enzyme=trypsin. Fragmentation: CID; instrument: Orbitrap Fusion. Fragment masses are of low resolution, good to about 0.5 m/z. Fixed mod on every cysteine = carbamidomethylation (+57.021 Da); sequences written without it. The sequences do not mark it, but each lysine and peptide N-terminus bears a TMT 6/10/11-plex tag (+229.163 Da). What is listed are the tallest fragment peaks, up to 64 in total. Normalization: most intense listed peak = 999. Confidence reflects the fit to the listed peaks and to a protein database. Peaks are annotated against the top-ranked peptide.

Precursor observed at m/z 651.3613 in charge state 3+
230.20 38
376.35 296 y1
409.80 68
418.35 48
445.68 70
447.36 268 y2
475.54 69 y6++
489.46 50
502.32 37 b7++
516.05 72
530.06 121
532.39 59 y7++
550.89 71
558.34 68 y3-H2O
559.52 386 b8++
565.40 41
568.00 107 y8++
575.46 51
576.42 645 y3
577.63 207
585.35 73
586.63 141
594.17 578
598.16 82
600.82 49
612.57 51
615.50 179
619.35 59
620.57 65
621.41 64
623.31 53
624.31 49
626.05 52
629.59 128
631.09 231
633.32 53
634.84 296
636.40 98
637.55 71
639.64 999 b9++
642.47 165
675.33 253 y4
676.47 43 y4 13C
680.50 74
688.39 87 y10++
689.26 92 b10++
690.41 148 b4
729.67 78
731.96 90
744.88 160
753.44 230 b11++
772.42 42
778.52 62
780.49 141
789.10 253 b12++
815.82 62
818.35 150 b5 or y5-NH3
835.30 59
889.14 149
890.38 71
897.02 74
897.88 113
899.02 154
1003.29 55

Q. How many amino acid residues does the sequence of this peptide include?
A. Length: 13 residues.

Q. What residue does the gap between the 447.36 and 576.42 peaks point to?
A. The gap comes to 129.06. The residue that fits is glutamate (E), residue mass 129.04.

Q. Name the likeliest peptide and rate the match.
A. ALYIQANNCVEAK, 99%

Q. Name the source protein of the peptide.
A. Ras GTPase-activating protein 3 (RASA3, Q14644), residues 654 to 666.

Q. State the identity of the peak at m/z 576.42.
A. The peak at m/z 576.42 is the ion y3, which here means the last 3 residues (EAK), charge 1+.